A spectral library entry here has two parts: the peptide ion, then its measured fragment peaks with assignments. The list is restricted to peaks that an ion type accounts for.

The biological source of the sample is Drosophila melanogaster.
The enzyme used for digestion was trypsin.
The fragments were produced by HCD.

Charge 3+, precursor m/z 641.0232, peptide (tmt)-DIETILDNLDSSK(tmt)
> 102.055 [3] <imm E>
> 187.144 [5] <internal TI-CO>
> 200.139 [8] <internal NL-CO>
> 201.124 [9] <internal LD-CO>
> 215.139 [3] <internal TI>
> 228.134 [3] <internal NL>
> 229.118 [9] <internal LD>
> 230.077 [12] <internal DN>
> 230.170 [48] <cleaved tag>
> 343.161 [7] <internal LDN>
> 345.197 [51] <b1>
> 376.275 [28] <y1>
> 430.286 [14] <a2>
> 445.297 [3] <y2-H2O>
> 458.281 [36] <b2>
> 463.308 [28] <y2>
> 532.330 [4] <y3-H2O>
> 550.340 [50] <y3>
> 559.329 [15] <a3>
> 587.324 [88] <b3>
> 647.357 [9] <y4-H2O>
> 660.377 [22] <a4>
> 665.367 [42] <y4>
> 670.361 [56] <b4-H2O>
> 688.372 [100] <b4>
> 773.461 [14] <a5>
> 778.449 [3] <y5>
> 783.445 [13] <b5-H2O>
> 801.457 [31] <b5>
> 914.541 [7] <b6>
> 1029.566 [12] <b7>
> 1143.611 [2] <b8>
Chance of being right: 0.99

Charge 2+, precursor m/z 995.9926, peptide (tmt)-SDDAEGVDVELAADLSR
> 112.087 [9] <imm R-NH3>
> 158.093 [15] <y1-NH3>
> 175.119 [62] <y1>
> 201.124 [10] <internal LS>
> 215.103 [6] <internal VD>
> 229.119 [8] <internal VE>
> 230.171 [66] <cleaved tag>
> 245.125 [14] <y2-NH3>
> 258.109 [11] <internal AEG>
> 262.151 [11] <y2>
> 272.125 [7] <internal GVD>
> 289.208 [12] <a1>
> 317.203 [18] <b1>
> 344.146 [7] <internal DVE>
> 371.193 [11] <internal GVDV>
> 375.236 [100] <y3>
> 432.230 [43] <b2>
> 473.236 [7] <y4-NH3>
> 490.263 [9] <y4>
> 547.258 [83] <b3>
> 561.301 [7] <y5>
> 618.294 [23] <b4>
> 632.339 [12] <y6>
> 719.342 [11] <a5>
> 745.422 [31] <y7>
> 747.338 [34] <b5>
> 804.359 [37] <b6>
> 874.472 [10] <y8>
> 875.433 [9] <a7>
> 903.427 [21] <b7>
> 973.533 [71] <y9>
> 986.990 [19] <prec-H2O(2+)>
> 1018.454 [84] <b8>
> 1071.530 [6] <y10-NH3>
> 1088.560 [19] <y10>
> 1117.523 [14] <b9>
> 1244.651 [36] <y12>
> 1246.565 [29] <b10>
> 1359.648 [8] <b11>
> 1373.689 [12] <y13>
> 1430.692 [6] <b12>
> 1444.732 [57] <y14>
> 1559.757 [25] <y15>
> 1616.752 [11] <b14>
> 1674.785 [9] <y16>
Chance of being right: 0.99

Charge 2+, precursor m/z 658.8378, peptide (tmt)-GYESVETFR
> 102.055 [14] <imm E>
> 112.088 [13] <imm R-NH3>
> 120.081 [44] <imm F>
> 136.076 [65] <imm Y>
> 158.092 [37] <y1-NH3>
> 175.119 [100] <y1>
> 230.170 [68] <cleaved tag>
> 259.197 [13] <a1>
> 287.191 [12] <b1>
> 305.161 [25] <y2-NH3>
> 322.188 [18] <y2>
> 422.260 [13] <a2>
> 450.255 [24] <b2>
> 579.298 [41] <b3>
> 648.320 [18] <b4-H2O>
> 666.330 [61] <b4>
> 738.377 [15] <y6>
> 866.445 [12] <a6>
> 894.443 [14] <b6>
Chance of being right: 0.99

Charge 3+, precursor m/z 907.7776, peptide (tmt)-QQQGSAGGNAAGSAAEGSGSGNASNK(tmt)
> 145.061 [14] <internal GS>
> 159.077 [14] <internal SA>
> 172.072 [17] <internal GN>
> 186.088 [17] <internal QG>
> 198.088 [37] <internal GSA-H2O>
> 201.088 [20] <internal AE>
> 216.099 [12] <internal GSA>
> 229.094 [28] <internal GGN>
> 230.171 [98] <cleaved tag>
> 243.110 [13] <internal GNA>
> 300.131 [27] <internal AGGN>
> 330.235 [11] <a1>
> 358.230 [35] <b1>
> 376.277 [49] <y1>
> 486.289 [43] <b2>
> 490.320 [54] <y2>
> 577.353 [100] <y3>
> 614.347 [58] <b3>
> 648.390 [59] <y4>
> 671.369 [48] <b4>
> 730.408 [16] <a5>
> 740.393 [16] <b5-H2O>
> 758.401 [74] <b5>
> 762.433 [32] <y5>
> 801.445 [22] <y6-H2O>
> 811.429 [13] <b6-H2O>
> 819.454 [66] <y6>
> 829.439 [81] <b6>
> 886.461 [39] <b7>
> 943.481 [46] <b8>
> 963.509 [53] <y8>
> 1029.532 [13] <a9>
> 1050.538 [33] <y9>
> 1057.526 [78] <b9>
> 1089.550 [11] <y10-H2O>
> 1090.540 [16] <y10-NH3>
> 1100.571 [17] <a10>
> 1107.562 [76] <y10>
> 1128.564 [42] <b10>
> 1199.601 [36] <b11>
> 1218.593 [11] <y11-H2O>
> 1219.591 [13] <y11-H2O M+1>
> 1236.604 [23] <y11>
> 1256.621 [13] <b12>
> 1307.644 [24] <y12>
> 1343.658 [16] <b13>
Chance of being right: 0.99